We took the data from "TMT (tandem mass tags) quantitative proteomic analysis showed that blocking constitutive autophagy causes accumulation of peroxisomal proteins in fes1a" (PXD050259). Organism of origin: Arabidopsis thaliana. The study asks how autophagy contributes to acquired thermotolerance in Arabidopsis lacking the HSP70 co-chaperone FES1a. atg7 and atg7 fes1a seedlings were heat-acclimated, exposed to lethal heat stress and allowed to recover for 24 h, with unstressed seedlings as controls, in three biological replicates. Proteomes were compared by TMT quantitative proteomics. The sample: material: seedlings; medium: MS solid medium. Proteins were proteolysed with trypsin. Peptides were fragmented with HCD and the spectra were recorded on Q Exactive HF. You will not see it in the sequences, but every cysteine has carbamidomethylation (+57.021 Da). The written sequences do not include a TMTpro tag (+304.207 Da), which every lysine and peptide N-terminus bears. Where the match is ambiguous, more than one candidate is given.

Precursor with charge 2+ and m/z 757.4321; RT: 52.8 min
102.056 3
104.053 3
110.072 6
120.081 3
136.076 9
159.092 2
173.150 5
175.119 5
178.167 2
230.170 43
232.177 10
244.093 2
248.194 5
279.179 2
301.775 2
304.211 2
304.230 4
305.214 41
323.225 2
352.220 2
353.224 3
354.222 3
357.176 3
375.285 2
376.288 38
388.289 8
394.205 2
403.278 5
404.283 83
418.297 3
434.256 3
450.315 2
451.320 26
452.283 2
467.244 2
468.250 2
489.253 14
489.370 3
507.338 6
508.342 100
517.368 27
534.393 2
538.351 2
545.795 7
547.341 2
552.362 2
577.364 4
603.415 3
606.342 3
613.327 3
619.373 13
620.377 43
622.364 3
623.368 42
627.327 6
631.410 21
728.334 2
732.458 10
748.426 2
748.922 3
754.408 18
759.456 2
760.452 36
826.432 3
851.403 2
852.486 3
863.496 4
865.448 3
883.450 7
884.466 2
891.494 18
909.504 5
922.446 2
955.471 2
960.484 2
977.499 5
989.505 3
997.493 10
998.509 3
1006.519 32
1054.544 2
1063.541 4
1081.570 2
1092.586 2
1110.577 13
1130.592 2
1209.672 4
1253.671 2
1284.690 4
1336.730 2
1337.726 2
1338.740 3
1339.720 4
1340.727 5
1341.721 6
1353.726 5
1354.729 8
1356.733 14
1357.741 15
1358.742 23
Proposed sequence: VLNEMN[Deamidated]GK
Confidence: near certain
Modified residues: deamidation on N6
Molecular formula: C53[13C]14H114N12[15N]4O20S
Calculated mass: 1512.8467 Da
Neutral mass: 1512.850 Da
Annotation: 102.056 = imm E | 104.053 = imm M | 244.093 = internal-NE | 305.214 = whole tag | 357.176 = internal-LNE | 376.288 = a1 | 404.283 = b1 | 451.320 = y1 | 489.370 = a2 | 508.342 = y2 | 517.368 = b2 | 603.415 = a3 | 606.342 = y3-NH3 | 623.368 = y3 | 631.410 = b3 | 732.458 = a4 | 748.426 = precursor-H2O++ | 748.922 = precursor-NH3++ | 754.408 = y4 | 760.452 = b4 | 863.496 = a5 | 865.448 = y5-H2O | 883.450 = y5 | 891.494 = b5 | 997.493 = y6 | 1006.519 = b6 | 1063.541 = b7 | 1110.577 = y7